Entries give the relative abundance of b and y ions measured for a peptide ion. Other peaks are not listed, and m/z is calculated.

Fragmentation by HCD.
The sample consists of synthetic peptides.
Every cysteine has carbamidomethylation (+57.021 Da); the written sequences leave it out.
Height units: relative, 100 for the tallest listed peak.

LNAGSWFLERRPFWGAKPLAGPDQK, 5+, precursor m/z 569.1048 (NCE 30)
BEGIN PEAKS
147.113 [36] [y1]
228.134 [82] [b2]
244.129 [2] [y4(2+)]
272.640 [3] [y5(2+)]
275.171 [89] [y2]
299.171 [11] [b3]
390.198 [3] [y3]
413.227 [87] [y8(2+)]
477.274 [5] [y9(2+)]
487.251 [19] [y4]
544.273 [53] [y5]
608.672 [11] [y16(3+)]
615.310 [100] [y6]
630.325 [15] [b16(3+)]
634.343 [10] [y12(2+)]
665.854 [4] [b11(2+)]
673.023 [7] [b17(3+)]
689.381 [4] [y18(3+)]
705.374 [8] [b18(3+)]
714.381 [10] [b12(2+)]
728.394 [30] [y7]
787.915 [7] [b13(2+)]
800.431 [5] [y20(3+)]
825.446 [46] [y8]
848.448 [13] [y22(3+)]
872.127 [5] [y23(3+)]
944.984 [10] [b16(2+)]
END PEAKS

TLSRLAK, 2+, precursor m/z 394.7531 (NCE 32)
BEGIN PEAKS
147.113 [15] [y1]
215.139 [8] [b2]
218.150 [4] [y2]
229.640 [1] [b4(2+)]
244.171 [1] [y4(2+)]
287.687 [1] [y5(2+)]
331.234 [2] [y3]
344.229 [11] [y6(2+)]
458.272 [9] [b4]
487.335 [3] [y4]
571.356 [7] [b5]
574.367 [100] [y5]
642.393 [13] [b6]
687.451 [20] [y6]
END PEAKS

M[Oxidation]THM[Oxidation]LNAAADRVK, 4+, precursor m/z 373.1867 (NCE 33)
BEGIN PEAKS
147.113 [29] [y1]
201.645 [8] [y3(2+)]
259.158 [2] [y4(2+)]
294.677 [41] [y5(2+)]
330.195 [30] [y6(2+)]
365.714 [13] [y7(2+)]
386.149 [9] [b3]
402.282 [23] [y3]
422.735 [3] [y8(2+)]
479.277 [3] [y9(2+)]
517.309 [46] [y4]
533.185 [5] [b4]
588.346 [100] [y5]
659.383 [38] [y6]
730.421 [9] [y7]
844.464 [3] [y8]
END PEAKS

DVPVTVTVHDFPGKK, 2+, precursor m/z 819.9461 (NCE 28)
BEGIN PEAKS
147.113 [15] [y1]
215.103 [4] [b2]
312.155 [5] [b3]
429.282 [9] [y4]
512.271 [3] [b5]
576.350 [7] [y5]
614.838 [11] [y11(2+)]
691.377 [5] [y6]
712.898 [100] [y13(2+)]
828.436 [12] [y7]
1028.552 [15] [y9]
1127.621 [9] [y10]
1210.610 [4] [b11]
1228.668 [15] [y11]
1327.737 [4] [y12]
1424.790 [6] [y13]
END PEAKS